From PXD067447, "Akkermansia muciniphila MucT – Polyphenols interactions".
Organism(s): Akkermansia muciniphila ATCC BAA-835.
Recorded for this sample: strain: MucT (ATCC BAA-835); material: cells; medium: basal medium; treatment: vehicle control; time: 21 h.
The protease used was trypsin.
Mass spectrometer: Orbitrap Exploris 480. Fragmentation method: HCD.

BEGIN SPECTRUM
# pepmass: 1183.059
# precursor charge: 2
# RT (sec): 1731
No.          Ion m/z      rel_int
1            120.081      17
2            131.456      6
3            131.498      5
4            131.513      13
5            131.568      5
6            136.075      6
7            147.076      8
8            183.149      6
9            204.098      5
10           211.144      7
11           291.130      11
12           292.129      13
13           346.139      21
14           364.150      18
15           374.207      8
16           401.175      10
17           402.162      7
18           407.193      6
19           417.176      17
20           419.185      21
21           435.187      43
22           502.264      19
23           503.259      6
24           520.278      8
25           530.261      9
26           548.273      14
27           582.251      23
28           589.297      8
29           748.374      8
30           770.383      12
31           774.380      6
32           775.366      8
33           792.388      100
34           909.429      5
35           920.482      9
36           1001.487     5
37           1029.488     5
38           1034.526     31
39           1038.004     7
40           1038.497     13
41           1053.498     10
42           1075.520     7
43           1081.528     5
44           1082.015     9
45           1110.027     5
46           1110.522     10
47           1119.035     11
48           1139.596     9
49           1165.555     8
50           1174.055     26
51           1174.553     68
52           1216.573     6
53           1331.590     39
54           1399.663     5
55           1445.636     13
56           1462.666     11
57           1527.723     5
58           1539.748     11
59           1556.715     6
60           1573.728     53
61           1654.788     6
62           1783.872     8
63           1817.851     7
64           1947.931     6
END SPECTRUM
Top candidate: ESFAIYDARYDNKPLYQSGQ 99%
Molecular formula: C106H153N27O35
Backbone bonds with an ion: 15 of 19
Observed mass: 2364.103 Da
Stretches of unproven order: E1-F3, A8-R9, P14-L15
Labelled peaks:
m/z 120.081: immonium F
m/z 136.075: immonium Y
m/z 147.076: y_1
m/z 183.149: int. PL-CO
m/z 204.098: y_2
m/z 211.144: int. PL
m/z 291.130: y_3
m/z 292.129: int. YQ
m/z 346.139: b_3-H2O
m/z 364.150: b_3
m/z 374.207: int. PLY
m/z 401.175: y_4-H2O
m/z 402.162: y_4-NH3
m/z 407.193: a_4
m/z 417.176: b_4-H2O
m/z 419.185: y_4
m/z 435.187: b_4
m/z 502.264: int. PLYQ
m/z 520.278: a_5
m/z 530.261: b_5-H2O
m/z 548.273: b_5
m/z 582.251: y_5
m/z 589.297: int. PLYQS
m/z 770.383: y_13++
m/z 774.380: y_7-H2O
m/z 775.366: y_7-NH3
m/z 792.388: y_7
m/z 909.429: y_15++
m/z 920.482: y_8
m/z 1001.487: y_17++
m/z 1029.488: b_17-NH3++
m/z 1034.526: y_9
m/z 1038.004: b_17++
m/z 1038.497: b_17++ 13C
m/z 1053.498: b_9
m/z 1110.027: b_19++
m/z 1110.522: b_19++ 13C
m/z 1174.055: prec-H2O++
m/z 1174.553: prec-NH3++
m/z 1216.573: b_10
m/z 1331.590: b_11
m/z 1445.636: b_12
m/z 1539.748: y_13
m/z 1556.715: b_13-NH3
m/z 1573.728: b_13
m/z 1654.788: y_14
m/z 1783.872: b_15
m/z 1817.851: y_15